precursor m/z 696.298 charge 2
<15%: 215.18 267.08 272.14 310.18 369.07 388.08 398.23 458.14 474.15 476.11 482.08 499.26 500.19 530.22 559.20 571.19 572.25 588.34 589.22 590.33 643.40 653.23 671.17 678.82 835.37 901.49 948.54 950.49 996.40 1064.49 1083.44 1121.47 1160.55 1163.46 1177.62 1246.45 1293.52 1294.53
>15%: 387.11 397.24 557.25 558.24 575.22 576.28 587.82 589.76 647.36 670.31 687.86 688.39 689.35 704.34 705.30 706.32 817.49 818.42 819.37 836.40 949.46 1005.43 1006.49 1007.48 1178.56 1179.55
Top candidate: VDGDGMLFC(cam)SYK [0.99]
Modifications: carbamidomethylation on C9
Chemical formula: C60H90N14O20S2
Monoisotopic mass: 1390.5897 Da
Share of listed intensity explained: 34%
Cleavages seen: 9 of 11
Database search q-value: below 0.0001
Protein: Uncharacterized protein (AB1Y20_001295, A0AB34K7E0)
Organism: Prymnesium parvum
Observed mass: 1390.581 Da
What each peak is: {"215.18": "b2", "272.14": "b3", "310.18": "y2", "369.07": "b4-H2O", "387.11": "b4", "397.24": "y3", "557.25": "y4", "575.22": "b6", "670.31": "b7-H2O", "688.39": "b7", "689.35": "b7 M+1", "704.34": "y5", "817.49": "y6", "835.37": "b8", "948.54": "y7", "1005.43": "y8", "1064.49": "b10-H2O", "1160.55": "y10-NH3", "1177.62": "y10"}

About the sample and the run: Organism(s): Prymnesium parvum. Bottom-up label-free proteomics of the haptophyte alga Prymnesium parvum strain 12B1, aimed at finding tryptic peptides that confirm expression of the putative giant PKZILLA polyketide synthase proteins. One cell pellet was digested and injected three times as technical replicates. The sample: strain: 12B1; material: lyophilized cell pellet; extract: tryptic peptides (urea/SDS lysate). Protease used: trypsin. Run on Orbitrap Fusion, fragmented with CID. Expect fragment mass errors of up to 0.5 m/z.